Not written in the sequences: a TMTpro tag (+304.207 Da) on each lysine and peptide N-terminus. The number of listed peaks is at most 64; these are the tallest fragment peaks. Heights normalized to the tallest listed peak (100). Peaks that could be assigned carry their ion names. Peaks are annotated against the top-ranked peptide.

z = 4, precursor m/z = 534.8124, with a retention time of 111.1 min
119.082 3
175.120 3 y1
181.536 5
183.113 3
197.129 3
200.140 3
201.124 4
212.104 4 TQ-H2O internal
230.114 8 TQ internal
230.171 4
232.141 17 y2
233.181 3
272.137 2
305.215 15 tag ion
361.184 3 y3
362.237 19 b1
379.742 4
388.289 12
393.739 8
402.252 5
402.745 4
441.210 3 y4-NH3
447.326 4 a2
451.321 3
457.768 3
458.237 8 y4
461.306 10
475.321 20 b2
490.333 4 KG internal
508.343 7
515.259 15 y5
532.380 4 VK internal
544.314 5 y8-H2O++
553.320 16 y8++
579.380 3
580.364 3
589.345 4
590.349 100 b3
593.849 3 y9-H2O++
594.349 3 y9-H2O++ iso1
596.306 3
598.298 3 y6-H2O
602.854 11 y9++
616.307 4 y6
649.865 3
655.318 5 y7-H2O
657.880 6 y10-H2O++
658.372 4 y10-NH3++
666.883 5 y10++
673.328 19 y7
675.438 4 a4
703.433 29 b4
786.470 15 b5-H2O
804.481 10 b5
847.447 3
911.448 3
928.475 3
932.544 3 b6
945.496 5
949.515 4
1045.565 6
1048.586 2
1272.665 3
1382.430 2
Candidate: GIDLTQVKGTGPEGR
ID confidence: 99%
Chemical formula: C80[13C]14H160N22[15N]4O29
Theoretical neutral mass: 2135.2196 Da
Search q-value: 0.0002
Species: Mus musculus
Order not fixed by the main ion series: none

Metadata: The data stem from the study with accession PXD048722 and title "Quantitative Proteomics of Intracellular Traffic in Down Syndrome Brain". organism=Mus musculus. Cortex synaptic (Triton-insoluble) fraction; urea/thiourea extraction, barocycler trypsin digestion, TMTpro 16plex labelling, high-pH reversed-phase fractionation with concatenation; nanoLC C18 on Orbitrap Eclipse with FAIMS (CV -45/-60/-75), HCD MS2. Sample details: strain: Ts65Dn x B6C3F1 offspring; material: cerebral cortex synaptic fraction; extract: Triton-insoluble synaptic fraction. Protease used: trypsin.